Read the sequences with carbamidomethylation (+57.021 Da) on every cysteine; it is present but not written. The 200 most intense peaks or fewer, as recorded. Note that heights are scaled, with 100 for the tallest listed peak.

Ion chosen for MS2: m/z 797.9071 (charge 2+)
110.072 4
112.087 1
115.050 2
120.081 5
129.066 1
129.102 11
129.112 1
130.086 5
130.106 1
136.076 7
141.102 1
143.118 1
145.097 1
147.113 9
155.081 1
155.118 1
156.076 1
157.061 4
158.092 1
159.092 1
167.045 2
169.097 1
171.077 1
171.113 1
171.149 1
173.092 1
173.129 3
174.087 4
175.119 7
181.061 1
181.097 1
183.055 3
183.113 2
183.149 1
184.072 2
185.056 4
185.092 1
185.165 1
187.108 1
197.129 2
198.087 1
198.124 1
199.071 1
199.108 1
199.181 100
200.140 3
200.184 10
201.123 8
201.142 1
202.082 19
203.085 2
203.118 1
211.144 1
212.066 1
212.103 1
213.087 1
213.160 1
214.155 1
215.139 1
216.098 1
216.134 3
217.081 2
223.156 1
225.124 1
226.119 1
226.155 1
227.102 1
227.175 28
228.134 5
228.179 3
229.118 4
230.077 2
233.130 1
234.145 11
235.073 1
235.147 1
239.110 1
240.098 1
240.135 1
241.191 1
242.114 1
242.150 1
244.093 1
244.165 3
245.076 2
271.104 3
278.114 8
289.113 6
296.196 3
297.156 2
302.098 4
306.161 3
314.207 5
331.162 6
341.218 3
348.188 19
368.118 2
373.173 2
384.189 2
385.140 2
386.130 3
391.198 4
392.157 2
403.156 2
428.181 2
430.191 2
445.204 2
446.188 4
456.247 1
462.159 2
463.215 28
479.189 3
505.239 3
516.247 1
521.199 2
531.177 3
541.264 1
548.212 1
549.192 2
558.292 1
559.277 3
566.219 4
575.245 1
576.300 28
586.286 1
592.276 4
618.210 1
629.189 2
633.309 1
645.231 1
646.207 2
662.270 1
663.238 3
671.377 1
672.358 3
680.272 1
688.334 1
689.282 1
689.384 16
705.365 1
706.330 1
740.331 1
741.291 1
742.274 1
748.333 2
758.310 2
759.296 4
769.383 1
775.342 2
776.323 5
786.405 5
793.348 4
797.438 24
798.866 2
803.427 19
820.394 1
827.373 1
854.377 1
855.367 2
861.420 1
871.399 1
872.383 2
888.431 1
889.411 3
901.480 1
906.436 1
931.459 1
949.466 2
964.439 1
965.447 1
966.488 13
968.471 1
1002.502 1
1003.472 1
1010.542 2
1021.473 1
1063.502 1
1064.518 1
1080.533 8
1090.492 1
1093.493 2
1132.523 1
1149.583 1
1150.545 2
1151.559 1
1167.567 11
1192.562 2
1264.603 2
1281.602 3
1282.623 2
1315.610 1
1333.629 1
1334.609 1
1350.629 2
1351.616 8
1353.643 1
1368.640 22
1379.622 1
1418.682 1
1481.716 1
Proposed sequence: IISNSNYNLLDNSK
Match confidence: 99%
Modified residues: none
Molecular formula: C68H111N19O25
Monoisotopic mass: 1593.7999 Da
Mass error: -0.1 ppm
Cleavages seen: 13 of 13
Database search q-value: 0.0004
Observed mass: 1593.800 Da
Matched peaks: [(129.10, "y1-H2O"), (130.09, "y1-NH3"), (130.11, "y1-H2O isotope"), (136.08, "immonium Y"), (147.11, "y1"), (173.13, "internal IS-CO"), (174.09, "internal SN-CO"), (183.11, "internal IS-H2O"), (184.07, "internal SN-H2O"), (199.18, "a2"), (200.14, "internal NL-CO"), (200.18, "a2 isotope"), (201.12, "internal IS"), (201.14, "internal NL-CO isotope"), (202.08, "internal SN"), (203.09, "internal SN isotope"), (216.13, "y2-H2O"), (227.18, "b2"), (228.13, "internal NL"), (228.18, "b2 isotope"), (229.12, "internal LD"), (230.08, "internal DN"), (234.15, "y2"), (235.15, "y2 isotope"), (271.10, "internal SNS-H2O"), (278.11, "internal NY"), (289.11, "internal SNS"), (296.20, "b3-H2O"), (314.21, "b3"), (331.16, "y3-NH3"), (341.22, "internal NLL"), (348.19, "y3"), (391.20, "internal YNL"), (392.16, "internal NYN"), (403.16, "internal SNSN"), (430.19, "internal LDNS"), (445.20, "y4-H2O"), (446.19, "y4-NH3"), (456.25, "internal NLLD"), (463.22, "y4"), (479.19, "internal NSNY"), (505.24, "internal NYNL"), (558.29, "y5-H2O"), (559.28, "y5-NH3"), (576.30, "y5"), (671.38, "y6-H2O"), (672.36, "y6-NH3"), (689.38, "y6"), (786.41, "y7-NH3"), (803.43, "y7"), (889.41, "b8-NH3"), (906.44, "b8"), (949.47, "y8-NH3"), (966.49, "y8"), (1063.50, "y9-NH3"), (1080.53, "y9"), (1150.55, "y10-NH3"), (1167.57, "y10"), (1281.60, "y11"), (1350.63, "y12-H2O"), (1351.62, "y12-NH3"), (1368.64, "y12"), (1481.72, "y13")]

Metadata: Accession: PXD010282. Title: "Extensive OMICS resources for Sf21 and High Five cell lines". The study's record names Spodoptera frugiperda and Trichoplusia ni. The sample: strain: Sf21; material: cells; extract: tryptic peptides, high pH reversed-phase prefractionated; method: MaxQuant Andromeda peak list, HCD FTMS. The protease used was trypsin. These are deconvoluted peaks, so an ion of higher charge, the precursor included, can appear at its 1+ m/z.